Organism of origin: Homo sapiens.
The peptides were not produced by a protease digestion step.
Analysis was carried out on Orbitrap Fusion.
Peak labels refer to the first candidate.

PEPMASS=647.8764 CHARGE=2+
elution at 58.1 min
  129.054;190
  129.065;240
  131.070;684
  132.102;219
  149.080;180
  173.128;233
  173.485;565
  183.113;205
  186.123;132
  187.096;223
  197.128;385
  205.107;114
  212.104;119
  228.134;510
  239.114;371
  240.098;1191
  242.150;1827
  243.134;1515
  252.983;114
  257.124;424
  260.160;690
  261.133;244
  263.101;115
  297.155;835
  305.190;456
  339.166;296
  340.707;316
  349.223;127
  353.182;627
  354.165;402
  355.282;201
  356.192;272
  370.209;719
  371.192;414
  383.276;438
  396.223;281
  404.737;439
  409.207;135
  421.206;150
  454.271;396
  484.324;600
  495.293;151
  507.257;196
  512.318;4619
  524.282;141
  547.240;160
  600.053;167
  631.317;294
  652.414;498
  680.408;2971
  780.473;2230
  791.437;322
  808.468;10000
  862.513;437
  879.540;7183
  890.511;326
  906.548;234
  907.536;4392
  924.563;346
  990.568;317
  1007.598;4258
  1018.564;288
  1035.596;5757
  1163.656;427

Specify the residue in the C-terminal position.
Leucine or isoleucine, i.e. L/I.

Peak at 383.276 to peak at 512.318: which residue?
The gap is 129.042, which matches glutamate (E), residue mass 129.043.

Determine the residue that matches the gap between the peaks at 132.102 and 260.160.
A gap of 128.058 fits glutamine (Q), residue mass 128.059.

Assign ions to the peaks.
y1 132.102, internal QV 228.134, y2-H2O 242.150, y2-NH3 243.134, internal QQ 257.124, y2 260.160, internal PAQ 297.155, b5++ 305.190, b6++ 340.707, a3 355.282, internal QVQ 356.192, y3-H2O 370.209, y3-NH3 371.192, b3 383.276, b7-NH3++ 396.223, b7++ 404.737, b8++ 454.271, a4 484.324, b4-NH3 495.293, b4 512.318, internal PAQVQ 524.282, a6 652.414, b6 680.408, a7 780.473, b7-NH3 791.437, b7 808.468, a8 879.540, b8-NH3 890.511, b8 907.536, a9 1007.598, b9-NH3 1018.564, b9 1035.596, b10 1163.656

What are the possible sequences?
RLLEPAQVQQL
Probability correct: 99%
Not ruled out: none in contention

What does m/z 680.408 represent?
It is b6 at m/z 680.408: the first 6 residues (RLLEPA), charge 1+.

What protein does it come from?
Xyloside xylosyltransferase 1 (XXYLT1, Q8NBI6), residues 308 to 318.

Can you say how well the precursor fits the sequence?
The expected m/z is 647.8775, making the error -1.7 ppm.

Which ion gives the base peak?
m/z 808.468 corresponds to b7, i.e. the first 7 residues (RLLEPAQ), charge 1+.